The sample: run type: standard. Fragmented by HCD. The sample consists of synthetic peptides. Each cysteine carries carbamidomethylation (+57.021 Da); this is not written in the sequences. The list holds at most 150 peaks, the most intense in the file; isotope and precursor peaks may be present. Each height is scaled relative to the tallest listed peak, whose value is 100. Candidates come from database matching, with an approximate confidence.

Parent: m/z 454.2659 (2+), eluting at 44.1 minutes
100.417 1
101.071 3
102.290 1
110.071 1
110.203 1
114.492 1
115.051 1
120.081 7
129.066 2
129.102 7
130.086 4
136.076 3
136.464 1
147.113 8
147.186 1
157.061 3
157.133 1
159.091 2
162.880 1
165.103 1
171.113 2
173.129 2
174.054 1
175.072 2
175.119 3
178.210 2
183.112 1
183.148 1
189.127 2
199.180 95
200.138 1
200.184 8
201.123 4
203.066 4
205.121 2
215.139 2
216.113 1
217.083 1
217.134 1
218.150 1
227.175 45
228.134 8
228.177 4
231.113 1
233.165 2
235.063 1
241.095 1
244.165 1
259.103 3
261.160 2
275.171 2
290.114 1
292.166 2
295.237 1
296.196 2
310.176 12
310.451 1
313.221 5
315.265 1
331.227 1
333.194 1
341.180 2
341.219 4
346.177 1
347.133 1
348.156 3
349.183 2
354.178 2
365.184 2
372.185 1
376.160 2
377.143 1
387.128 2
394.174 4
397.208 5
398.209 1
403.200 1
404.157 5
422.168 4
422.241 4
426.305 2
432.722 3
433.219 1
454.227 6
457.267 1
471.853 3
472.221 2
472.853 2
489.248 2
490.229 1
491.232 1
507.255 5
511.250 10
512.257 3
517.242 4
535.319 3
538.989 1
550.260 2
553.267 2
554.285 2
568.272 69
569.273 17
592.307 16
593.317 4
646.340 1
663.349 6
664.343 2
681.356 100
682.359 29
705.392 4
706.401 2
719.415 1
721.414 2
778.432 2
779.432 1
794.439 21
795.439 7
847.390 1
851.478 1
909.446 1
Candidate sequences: {"LLLGGGSYK": "99%"}
Formula: C42H70N10O12; Monoisotopic mass: 906.5175 Da; Neutral mass: 906.517 Da
Fragment ions:
- 115.051: int. GG
- 129.102: y1-H2O+
- 130.086: y1-NH3+
- 136.076: immonium Y
- 147.113: y1+
- 171.113: int. LG
- 199.180: a2+
- 200.184: a2+ isotope
- 227.175: b2+
- 228.134: int. LGG
- 228.177: b2+ isotope
- 259.103: int. GGGS
- 292.166: y2-H2O+
- 310.176: y2+
- 341.180: y7++
- 341.219: int. LLGG
- 397.208: y3+
- 398.209: y3+ isotope
- 511.250: y5+
- 512.257: y5+ isotope
- 550.260: y6-H2O+
- 568.272: y6+
- 569.273: y6+ isotope
- 663.349: y7-H2O+
- 681.356: y7+
- 682.359: y7+ isotope
- 794.439: y8+
- 795.439: y8+ isotope